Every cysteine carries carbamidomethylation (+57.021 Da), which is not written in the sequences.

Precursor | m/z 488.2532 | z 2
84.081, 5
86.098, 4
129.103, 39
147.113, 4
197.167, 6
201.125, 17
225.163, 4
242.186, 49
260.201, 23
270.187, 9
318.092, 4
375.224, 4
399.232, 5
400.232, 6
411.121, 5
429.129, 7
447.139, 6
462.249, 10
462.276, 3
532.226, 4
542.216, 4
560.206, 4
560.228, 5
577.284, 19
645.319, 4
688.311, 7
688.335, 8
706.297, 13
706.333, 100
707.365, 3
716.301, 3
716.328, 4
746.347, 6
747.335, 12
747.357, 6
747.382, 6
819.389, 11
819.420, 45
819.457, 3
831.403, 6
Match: VELGDSDLK
Chance of being right: 0.99
Mods: none | Monoisotopic mass: 974.4920 Da | Cleavages seen: 6 of 8 | From protein: Nuclear factor related to kappa-B-binding protein (NFRKB, Q6P4R8) | Position in protein: 250-258 | Species: Homo sapiens
Explained peaks: y2-H2O at 242.186 | y1-H2O at 129.103 | y2 at 260.201 | y5 at 577.284 | a2 at 201.125 | y4 at 462.249 | a7 at 688.311 | y7 at 747.382 | Imm-K-NH3 at 84.081 | Imm-L/I at 86.098 | y3 at 375.224 | y1 at 147.113 | b7 at 716.301

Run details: The sample comes from Homo sapiens. Raw data were re-searched with three search engines and a combined score under target-decoy FDR control. Runs are repeated analyses of the same fibroblast line, with no experimental groups. Digestion of the proteins employed trypsin. Measured on TripleTOF 5600.